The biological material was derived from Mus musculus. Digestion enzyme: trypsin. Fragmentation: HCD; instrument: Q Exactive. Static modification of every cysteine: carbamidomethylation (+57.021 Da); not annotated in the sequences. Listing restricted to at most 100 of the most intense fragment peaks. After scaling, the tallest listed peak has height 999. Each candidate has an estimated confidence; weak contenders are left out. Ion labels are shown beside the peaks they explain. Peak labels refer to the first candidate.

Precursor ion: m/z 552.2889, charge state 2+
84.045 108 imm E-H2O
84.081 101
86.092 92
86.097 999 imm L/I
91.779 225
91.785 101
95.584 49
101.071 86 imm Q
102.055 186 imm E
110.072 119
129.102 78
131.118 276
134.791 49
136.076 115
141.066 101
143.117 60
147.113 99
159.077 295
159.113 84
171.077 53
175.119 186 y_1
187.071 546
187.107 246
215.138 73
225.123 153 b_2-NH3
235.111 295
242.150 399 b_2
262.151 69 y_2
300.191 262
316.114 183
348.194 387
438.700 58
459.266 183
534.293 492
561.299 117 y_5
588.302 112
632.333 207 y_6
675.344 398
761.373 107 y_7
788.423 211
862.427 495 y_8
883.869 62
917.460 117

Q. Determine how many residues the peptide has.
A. Peptide length = 10 residues.

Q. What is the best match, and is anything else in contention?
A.
1) LQTEAGELSR, firm, 99%
Apparently also in the isolation window: GEELSEANVR, 2+, precursor 552.27. Ions: b_2 187.071, b_3 316.114, y_4 459.266, y_6 675.344, y_7 788.423